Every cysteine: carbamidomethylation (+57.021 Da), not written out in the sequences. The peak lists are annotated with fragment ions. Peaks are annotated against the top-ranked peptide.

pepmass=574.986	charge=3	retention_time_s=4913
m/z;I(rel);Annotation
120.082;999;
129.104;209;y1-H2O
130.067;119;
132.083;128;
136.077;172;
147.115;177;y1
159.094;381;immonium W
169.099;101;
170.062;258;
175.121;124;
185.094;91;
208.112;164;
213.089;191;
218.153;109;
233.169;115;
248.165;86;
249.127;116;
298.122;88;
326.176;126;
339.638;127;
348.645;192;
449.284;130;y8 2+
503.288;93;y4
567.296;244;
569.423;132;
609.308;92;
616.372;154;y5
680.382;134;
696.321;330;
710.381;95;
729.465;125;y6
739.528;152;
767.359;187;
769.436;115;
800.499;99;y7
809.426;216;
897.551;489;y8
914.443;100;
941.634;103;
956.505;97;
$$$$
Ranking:
* WGSGSHTLPALLENLK 0.90
Chemical formula: C78H123N21O23 | Calculated monoisotopic mass: 1721.9101 Da | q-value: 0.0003 | Protein: Transferrin receptor protein 1 (TFRC, P02786) | Taxon: Homo sapiens | Neutral mass: 1721.936 Da | Termini: one end was not made by the enzyme | Residues the ladder does not order: W1-L8, E13-L15

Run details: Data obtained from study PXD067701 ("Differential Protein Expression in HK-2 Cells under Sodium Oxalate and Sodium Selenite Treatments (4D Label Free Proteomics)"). Biological source: Homo sapiens. Sample details: strain: HK-2; material: cells. The digest was prepared with trypsin. These are HCD spectra acquired on Q Exactive.